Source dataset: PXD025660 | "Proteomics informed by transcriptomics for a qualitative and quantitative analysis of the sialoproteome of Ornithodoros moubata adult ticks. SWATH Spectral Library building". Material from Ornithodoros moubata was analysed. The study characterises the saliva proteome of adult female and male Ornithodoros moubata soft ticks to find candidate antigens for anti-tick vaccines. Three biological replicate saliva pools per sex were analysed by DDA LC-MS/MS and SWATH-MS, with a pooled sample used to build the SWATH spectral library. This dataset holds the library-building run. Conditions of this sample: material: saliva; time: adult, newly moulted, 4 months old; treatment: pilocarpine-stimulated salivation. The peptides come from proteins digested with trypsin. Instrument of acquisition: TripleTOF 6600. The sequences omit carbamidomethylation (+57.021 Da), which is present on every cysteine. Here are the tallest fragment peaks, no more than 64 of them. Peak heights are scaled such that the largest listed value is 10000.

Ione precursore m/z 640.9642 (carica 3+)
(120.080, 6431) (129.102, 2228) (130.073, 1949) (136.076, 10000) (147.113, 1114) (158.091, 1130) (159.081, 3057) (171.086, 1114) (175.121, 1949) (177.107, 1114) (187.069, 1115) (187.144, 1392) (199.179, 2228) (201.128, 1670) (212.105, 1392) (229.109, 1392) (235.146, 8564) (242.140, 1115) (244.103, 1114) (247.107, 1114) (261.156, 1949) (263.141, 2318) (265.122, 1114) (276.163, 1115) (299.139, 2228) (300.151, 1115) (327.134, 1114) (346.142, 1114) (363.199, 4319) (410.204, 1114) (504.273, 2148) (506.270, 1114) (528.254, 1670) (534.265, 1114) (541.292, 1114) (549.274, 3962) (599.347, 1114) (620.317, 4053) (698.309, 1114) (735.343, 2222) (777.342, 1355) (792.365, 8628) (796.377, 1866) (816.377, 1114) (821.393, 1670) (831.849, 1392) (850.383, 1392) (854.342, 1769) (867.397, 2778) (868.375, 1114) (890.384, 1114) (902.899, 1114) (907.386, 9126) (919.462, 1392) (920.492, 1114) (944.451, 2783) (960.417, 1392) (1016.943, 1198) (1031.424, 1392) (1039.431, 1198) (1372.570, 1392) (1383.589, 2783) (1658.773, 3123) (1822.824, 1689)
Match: VYFKEEFADGDAWTSR
Est. probability: 0.99
Modifications: none
Elemental formula: C88H121N21O28
Calculated mass: 1919.8690 Da
Mass error: +0.9 ppm
Source protein: Calreticulin (A0A1Z5KY37)
Organism: Ornithodoros moubata
Order not fixed by the main ion series: V1-Y2, F7-A8, T14-S15
Fragment ions: 175.121 y1 +R, 363.199 y3 +TS, 549.274 y4 +W, 620.317 y5 +A, 735.343 y6 +D, 792.365 y7 +G, 907.386 y8 +D, 1383.589 y12, 1658.773 y14 +FK, 263.141 b2 +VY, 410.204 b3 +F, 796.377 b6 +KEE, 1372.570 b12, 158.091 y1-17, 890.384 y8-17, 960.417 y9-18, 902.899 y15-17^2, 821.393 b14-18^2, 235.146 a2, 187.069 AD internal, 534.265 FKEE internal, 120.080 imm(F), 136.076 imm(Y)